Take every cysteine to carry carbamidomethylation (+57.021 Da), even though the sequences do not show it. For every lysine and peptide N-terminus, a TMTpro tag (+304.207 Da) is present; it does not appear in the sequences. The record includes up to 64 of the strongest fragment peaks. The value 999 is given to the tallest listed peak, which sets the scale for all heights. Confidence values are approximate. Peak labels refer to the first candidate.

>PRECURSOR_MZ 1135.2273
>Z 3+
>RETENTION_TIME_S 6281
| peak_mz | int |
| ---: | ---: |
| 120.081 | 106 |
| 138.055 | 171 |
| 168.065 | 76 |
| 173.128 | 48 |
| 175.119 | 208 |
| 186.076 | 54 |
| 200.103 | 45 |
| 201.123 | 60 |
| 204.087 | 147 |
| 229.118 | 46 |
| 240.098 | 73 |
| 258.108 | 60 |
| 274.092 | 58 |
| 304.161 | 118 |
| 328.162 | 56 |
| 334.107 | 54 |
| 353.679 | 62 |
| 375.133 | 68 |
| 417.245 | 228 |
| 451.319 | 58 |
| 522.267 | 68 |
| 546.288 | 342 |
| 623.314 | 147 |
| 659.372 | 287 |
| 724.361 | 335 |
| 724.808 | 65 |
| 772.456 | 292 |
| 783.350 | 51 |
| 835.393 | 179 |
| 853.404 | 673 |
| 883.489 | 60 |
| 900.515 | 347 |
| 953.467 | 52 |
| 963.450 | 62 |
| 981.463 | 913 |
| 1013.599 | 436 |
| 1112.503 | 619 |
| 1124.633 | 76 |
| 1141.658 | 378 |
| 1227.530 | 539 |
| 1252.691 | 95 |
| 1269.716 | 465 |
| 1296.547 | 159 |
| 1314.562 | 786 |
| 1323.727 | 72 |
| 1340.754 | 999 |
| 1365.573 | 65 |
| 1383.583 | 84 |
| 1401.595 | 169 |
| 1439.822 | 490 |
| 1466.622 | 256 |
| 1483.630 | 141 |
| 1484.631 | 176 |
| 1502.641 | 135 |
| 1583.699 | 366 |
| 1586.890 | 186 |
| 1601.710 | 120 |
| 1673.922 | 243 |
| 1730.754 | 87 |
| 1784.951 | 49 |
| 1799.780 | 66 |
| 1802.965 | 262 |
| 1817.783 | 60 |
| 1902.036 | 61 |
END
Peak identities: 1340.754 y11+ | 981.463 b6+ | 1314.562 b9+ | 853.404 b5+ | 1112.503 b7+ | 1227.530 b8+ | 1439.822 y12+ | 1269.716 y10+ | 1013.599 y8+ | 1141.658 y9+ | 1583.699 b12-H2O+ | 900.515 y7+ | 546.288 y4+ | 724.361 b4+ | 772.456 y6+ | 659.372 y5+ | 1802.965 y15+ | 1673.922 y14+ | 417.245 y3+ | 175.119 y1+ | 1586.890 y13+ | 835.393 b5-H2O+ | 1484.631 b11-H2O+ | 1401.595 b10+ | 1296.547 b9-H2O+ | 623.314 b3+ | 1502.641 b11+ | 1601.710 b12+ | 304.161 y2+ | 120.081 Imm-F | 1252.691 y10-NH3+ | 1730.754 b13+ | 1383.583 b10-H2O+ | 1124.633 y9-NH3+ | 240.098 internal-EQ-H2O | 1323.727 y11-NH3+ | 375.133 internal-QMD | 522.267 b2+ | 1799.780 b14-H2O+ | 963.450 b6-H2O+ | 1902.036 y16+ | 1817.783 b14+ | 883.489 y7-NH3+ | 201.123 internal-TV | 258.108 internal-EQ | 328.162 internal-AQQ | 334.107 internal-MDS | 953.467 a6+ | 1784.951 y15-H2O+ | 173.128 internal-TV-CO | 229.118 internal-VE | 200.103 internal-AQ
Peptide call: GCTTEQMDSSTVESFVAQQLQLLELER (prob. 99%)
Calculated mass: 3402.6608 Da
Mass error: -0.2 ppm
Explained intensity: 91%
Bond coverage: 25 of 26
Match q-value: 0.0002
From protein: Immunoglobulin mu DNA binding protein 2 (Ighmbp2, F1LQE6)
Precursor neutral mass: 3402.660 Da

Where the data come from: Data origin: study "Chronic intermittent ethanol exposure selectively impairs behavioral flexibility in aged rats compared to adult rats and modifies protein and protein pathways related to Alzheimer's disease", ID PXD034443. Source species: Rattus norvegicus. Sample details: material: hippocampus; time: young adult (8 weeks old at start); tmt mix: ethanol gavage and water gavage rats; fraction: 23. Peptides were generated by digestion with trypsin. Data acquired on Q Exactive HF.